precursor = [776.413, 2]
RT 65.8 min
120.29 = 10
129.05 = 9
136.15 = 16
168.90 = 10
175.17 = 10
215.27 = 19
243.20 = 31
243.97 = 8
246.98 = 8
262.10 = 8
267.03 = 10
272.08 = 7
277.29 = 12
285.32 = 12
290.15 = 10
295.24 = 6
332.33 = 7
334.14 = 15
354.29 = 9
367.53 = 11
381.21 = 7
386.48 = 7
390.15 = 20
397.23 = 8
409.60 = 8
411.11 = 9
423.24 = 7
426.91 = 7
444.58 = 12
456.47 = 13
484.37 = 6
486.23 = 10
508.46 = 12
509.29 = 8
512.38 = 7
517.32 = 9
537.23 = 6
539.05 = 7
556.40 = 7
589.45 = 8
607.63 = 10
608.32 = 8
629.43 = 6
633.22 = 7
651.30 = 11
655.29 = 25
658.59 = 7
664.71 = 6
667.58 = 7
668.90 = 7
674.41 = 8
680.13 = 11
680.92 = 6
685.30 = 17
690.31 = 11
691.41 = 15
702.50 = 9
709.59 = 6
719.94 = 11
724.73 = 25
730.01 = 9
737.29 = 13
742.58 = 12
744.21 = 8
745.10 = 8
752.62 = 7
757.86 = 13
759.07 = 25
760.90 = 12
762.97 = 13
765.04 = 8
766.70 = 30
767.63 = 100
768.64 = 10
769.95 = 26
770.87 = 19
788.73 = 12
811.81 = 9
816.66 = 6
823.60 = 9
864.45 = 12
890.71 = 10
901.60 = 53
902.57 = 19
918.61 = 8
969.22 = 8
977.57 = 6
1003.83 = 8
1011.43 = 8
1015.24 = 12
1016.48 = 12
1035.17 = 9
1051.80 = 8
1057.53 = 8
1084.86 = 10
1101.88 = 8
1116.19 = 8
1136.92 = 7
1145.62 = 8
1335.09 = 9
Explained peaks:
120.29: imm F
175.17: y1
215.27: a2
243.20: b2
272.08: y2-H2O
290.15: y2
390.15: b3
508.46: y9++
517.32: y4
537.23: b4
633.22: b5-H2O
651.30: b5
674.41: y6-NH3
691.41: y6
719.94: y12++
767.63: parent-H2O++
901.60: y8
902.57: y8 isotope
1145.62: y10-NH3
What it could be:
#1 LEFFNPISSVKDR - 99%
Modified residues: none
Molecular formula: C71H110N18O21
Calculated monoisotopic mass: 1550.8093 Da
Bonds covered: 9 of 12
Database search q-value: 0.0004
Measured neutral mass: 1550.811 Da

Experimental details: The sample material stems from Methylorubrum extorquens PA1. Sample conditions: strain: PA1; material: bacterial cells; setting: in planta (Arabidopsis thaliana phyllosphere). Digestion of the proteins employed trypsin. Setup: Orbitrap Fusion, HCD. Fragment tolerance: 0.5 m/z.